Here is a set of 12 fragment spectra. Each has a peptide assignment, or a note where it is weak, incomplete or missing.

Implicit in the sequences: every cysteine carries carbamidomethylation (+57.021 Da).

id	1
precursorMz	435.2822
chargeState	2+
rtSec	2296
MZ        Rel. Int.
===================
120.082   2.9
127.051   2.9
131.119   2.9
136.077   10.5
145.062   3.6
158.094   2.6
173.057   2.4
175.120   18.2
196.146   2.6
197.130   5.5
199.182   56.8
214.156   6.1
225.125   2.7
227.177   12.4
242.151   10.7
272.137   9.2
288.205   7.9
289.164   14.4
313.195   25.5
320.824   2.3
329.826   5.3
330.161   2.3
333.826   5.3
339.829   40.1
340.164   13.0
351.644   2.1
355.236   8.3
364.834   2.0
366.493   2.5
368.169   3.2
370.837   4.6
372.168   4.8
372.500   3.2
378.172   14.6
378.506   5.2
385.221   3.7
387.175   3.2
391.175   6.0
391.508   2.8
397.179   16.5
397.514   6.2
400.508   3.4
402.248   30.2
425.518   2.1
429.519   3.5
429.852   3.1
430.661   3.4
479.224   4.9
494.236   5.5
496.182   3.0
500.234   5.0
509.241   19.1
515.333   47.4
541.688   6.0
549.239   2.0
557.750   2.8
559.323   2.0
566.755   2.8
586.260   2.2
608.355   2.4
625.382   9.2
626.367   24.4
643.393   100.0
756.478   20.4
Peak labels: 175.12 = y1, 289.16 = y2, 402.25 = y3, 515.33 = y4, 643.39 = y5, 756.48 = y6, 227.18 = b2, 355.24 = b3, 158.09 = y1-NH3, 272.14 = y2-NH3, 385.22 = y3-NH3, 626.37 = y5-NH3, 199.18 = a2, 214.16 = internal LQ-CO, 242.15 = internal LQ
Candidates:
1) LLQLLNR: medium, 75%
2) LLQIINR: very low, 20%
Precursor neutral mass: 868.550 Da

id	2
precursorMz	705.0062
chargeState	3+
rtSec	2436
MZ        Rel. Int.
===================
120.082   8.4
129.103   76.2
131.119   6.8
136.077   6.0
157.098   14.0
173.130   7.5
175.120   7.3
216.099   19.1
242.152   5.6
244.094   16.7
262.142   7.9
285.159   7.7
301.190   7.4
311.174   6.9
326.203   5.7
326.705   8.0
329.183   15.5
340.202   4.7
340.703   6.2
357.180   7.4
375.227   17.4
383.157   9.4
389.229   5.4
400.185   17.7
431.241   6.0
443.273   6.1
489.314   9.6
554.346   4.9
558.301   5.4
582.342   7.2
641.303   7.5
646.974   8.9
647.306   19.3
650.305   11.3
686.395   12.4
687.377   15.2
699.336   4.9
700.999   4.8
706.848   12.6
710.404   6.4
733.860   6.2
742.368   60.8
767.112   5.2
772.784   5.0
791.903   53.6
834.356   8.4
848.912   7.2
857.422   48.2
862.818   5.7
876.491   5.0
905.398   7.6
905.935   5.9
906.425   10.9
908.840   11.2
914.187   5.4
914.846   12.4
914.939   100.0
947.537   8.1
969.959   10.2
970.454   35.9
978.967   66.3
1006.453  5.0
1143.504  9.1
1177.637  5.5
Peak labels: -
Candidates: unassigned
Precursor neutral mass: 2111.997 Da

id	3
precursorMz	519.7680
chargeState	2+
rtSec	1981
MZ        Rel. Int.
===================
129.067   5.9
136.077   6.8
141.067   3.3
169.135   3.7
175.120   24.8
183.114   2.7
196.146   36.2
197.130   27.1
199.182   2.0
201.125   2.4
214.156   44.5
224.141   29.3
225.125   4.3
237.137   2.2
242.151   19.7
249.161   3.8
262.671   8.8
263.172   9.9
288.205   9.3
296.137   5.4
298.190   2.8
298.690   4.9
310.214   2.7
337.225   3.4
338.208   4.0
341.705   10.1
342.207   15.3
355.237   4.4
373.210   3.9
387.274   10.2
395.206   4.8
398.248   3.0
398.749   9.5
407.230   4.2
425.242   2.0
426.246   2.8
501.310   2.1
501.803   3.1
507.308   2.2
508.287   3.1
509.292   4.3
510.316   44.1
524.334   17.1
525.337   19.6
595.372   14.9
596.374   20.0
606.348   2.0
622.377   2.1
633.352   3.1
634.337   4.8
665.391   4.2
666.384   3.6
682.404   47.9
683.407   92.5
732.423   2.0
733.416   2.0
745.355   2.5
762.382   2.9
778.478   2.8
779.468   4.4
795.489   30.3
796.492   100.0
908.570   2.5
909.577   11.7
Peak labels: -
Candidates: unassigned
Precursor neutral mass: 1037.521 Da

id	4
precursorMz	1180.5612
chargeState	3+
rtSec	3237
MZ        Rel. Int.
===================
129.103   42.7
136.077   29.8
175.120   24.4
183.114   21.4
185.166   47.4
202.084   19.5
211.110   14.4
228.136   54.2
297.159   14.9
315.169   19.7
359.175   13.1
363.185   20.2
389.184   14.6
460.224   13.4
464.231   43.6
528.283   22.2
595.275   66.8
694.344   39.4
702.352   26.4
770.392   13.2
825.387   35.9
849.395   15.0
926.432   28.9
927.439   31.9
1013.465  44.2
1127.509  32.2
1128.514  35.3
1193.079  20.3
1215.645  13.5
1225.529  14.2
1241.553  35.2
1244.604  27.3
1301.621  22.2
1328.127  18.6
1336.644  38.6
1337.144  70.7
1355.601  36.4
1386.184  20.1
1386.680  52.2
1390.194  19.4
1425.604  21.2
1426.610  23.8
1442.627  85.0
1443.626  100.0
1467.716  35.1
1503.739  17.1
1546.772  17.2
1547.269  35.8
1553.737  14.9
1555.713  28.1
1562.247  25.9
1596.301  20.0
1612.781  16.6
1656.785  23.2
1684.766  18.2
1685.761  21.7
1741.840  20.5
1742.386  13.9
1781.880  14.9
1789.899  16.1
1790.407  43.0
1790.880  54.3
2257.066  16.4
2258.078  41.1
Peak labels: -
Candidates: no confident match
Precursor neutral mass: 3538.662 Da

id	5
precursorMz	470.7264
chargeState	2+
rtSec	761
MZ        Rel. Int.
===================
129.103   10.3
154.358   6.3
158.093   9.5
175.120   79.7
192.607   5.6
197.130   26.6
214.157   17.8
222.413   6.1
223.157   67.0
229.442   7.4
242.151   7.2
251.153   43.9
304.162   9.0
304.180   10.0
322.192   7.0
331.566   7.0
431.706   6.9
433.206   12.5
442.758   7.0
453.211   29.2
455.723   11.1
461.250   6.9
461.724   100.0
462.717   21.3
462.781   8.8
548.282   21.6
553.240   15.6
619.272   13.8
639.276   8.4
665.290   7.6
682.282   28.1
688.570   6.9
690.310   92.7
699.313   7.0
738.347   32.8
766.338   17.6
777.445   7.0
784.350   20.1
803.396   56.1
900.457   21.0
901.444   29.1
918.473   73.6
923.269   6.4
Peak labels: 175.12 = y1, 304.16 = y2, 433.21 = y3, 619.27 = y5, 690.31 = y6, 803.40 = y7, 251.15 = b2, 322.19 = b3, 766.34 = b7, 158.09 = y1-NH3, 304.18 = b3-H2O, 223.16 = a2, 738.35 = a7, 461.72 = precursor-H2O++
Candidates:
1) HLAADEER: fairly high, 90%
Elemental formula: C38H61N13O15; From protein: Cytoplasmic FMR1-interacting protein (LOC113509040, A0A7E5X5P1); Precursor neutral mass: 939.438 Da; Order taken from the database: A4-D5

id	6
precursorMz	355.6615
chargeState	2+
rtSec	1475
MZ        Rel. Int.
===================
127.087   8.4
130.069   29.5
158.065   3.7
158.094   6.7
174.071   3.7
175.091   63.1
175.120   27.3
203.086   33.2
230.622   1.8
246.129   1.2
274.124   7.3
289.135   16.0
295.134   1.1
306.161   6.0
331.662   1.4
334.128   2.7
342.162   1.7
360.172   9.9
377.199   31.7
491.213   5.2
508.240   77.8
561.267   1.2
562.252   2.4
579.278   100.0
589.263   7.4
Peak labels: -
Candidates: unidentified
Precursor neutral mass: 709.308 Da

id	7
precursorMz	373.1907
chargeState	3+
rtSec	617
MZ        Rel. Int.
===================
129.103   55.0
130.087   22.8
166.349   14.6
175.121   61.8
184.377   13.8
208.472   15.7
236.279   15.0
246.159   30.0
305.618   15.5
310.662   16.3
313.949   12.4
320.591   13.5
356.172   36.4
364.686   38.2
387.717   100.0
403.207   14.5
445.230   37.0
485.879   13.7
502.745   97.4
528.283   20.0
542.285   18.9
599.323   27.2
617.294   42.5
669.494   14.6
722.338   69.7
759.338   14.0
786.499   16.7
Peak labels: -
Candidates: no reliable match
Precursor neutral mass: 1116.550 Da

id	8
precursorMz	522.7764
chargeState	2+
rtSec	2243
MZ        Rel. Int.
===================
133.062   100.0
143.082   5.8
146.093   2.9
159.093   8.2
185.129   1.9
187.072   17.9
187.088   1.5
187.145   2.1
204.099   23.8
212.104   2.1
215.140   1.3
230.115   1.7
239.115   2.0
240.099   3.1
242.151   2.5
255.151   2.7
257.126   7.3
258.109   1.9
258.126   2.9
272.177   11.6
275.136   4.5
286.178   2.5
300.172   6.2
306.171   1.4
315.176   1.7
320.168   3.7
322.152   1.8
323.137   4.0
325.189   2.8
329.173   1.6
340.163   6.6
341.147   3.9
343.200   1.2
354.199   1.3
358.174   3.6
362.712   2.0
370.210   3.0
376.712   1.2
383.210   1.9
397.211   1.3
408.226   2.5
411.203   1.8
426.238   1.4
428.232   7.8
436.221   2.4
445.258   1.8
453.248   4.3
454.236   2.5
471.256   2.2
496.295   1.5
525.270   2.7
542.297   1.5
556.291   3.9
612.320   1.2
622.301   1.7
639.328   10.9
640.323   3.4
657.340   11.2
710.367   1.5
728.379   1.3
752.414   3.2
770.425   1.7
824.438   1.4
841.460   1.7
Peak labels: -
Candidates: no confident match
Precursor neutral mass: 1043.538 Da

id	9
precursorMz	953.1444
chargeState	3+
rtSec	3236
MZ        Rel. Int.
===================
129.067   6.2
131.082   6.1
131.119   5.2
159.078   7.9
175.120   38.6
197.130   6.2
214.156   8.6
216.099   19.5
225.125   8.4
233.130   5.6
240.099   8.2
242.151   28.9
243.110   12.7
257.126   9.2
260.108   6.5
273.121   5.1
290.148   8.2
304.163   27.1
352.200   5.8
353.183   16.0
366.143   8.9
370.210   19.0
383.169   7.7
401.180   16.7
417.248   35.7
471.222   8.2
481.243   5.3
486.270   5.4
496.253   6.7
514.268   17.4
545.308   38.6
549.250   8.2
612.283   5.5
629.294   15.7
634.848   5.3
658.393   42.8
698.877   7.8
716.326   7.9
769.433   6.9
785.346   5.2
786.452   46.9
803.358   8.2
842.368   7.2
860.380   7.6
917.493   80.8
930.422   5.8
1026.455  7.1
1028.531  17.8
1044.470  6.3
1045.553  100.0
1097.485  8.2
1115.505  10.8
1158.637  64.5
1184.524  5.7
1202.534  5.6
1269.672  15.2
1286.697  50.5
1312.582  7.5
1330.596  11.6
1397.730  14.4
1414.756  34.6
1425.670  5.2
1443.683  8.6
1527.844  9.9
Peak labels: -
Candidates: no reliable match
Precursor neutral mass: 2856.411 Da

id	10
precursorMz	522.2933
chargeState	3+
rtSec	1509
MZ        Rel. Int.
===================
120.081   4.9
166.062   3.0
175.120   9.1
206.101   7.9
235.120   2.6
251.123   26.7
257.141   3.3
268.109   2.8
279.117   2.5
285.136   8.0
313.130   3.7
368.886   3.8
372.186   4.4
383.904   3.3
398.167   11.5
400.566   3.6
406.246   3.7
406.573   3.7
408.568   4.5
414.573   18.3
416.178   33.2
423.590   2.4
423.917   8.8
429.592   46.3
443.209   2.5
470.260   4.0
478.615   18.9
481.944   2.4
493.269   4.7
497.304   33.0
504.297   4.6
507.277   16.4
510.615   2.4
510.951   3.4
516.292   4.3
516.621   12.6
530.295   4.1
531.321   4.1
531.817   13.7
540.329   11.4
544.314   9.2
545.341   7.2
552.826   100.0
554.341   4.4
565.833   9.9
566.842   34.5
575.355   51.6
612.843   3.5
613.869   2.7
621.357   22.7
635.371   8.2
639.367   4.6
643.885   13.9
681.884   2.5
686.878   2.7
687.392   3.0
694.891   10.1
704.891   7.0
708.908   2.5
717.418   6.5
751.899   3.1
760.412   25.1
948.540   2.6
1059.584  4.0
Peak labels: -
Candidates: no confident match
Precursor neutral mass: 1563.858 Da

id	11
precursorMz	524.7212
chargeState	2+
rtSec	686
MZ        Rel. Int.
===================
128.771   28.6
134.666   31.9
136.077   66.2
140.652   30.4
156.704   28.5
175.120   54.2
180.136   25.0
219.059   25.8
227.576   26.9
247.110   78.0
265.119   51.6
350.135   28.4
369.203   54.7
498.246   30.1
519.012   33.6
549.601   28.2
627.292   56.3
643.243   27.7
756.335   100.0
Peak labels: 175.12 = y1, 369.20 = y3, 498.25 = y4, 627.29 = y5, 756.34 = y6, 265.12 = a2, 136.08 = Imm-Y
Candidates:
1) EYEEEGHR: fairly high, 95%
Elemental formula: C43H61N13O18; From protein: Beta-centractin (LOC113492327, A0A7E5VBD2); Precursor neutral mass: 1047.428 Da; Order taken from the database: E1-Y2, G6-H7

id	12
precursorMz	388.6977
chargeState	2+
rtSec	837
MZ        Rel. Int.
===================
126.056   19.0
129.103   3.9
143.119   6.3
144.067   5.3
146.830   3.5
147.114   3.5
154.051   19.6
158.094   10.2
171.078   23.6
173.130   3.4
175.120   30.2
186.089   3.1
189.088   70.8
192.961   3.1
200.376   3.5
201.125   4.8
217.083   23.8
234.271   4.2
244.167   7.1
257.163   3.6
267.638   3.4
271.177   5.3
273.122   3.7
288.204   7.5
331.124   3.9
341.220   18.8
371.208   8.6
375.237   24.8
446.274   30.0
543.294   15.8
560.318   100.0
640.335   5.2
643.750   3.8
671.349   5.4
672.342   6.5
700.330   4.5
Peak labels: 175.12 = y1, 288.20 = y2, 375.24 = y3, 446.27 = y4, 560.32 = y5, 217.08 = b2, 331.12 = b3, 158.09 = y1-NH3, 271.18 = y2-NH3, 543.29 = y5-NH3, 671.35 = y6-H2O, 189.09 = a2, 173.13 = internal SL-CO, 186.09 = internal NA, 201.13 = internal SL, 273.12 = internal NAS
Candidates:
1) SENASLR: fairly high, 90%
Elemental formula: C30H53N11O13; Precursor neutral mass: 775.381 Da; Order taken from the database: S1-E2

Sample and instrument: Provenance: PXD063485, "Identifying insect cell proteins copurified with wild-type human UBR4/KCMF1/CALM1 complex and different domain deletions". Taxonomy: Trichoplusia ni. Sample conditions: strain: High Five cells; material: purified recombinant human UBR4/KCMF1/CALM1 complex with copurified insect proteins; extract: HisTrap affinity and size-exclusion purification. Proteolytic enzyme: trypsin. Recorded with HCD fragmentation (instrument: Orbitrap Exploris 480).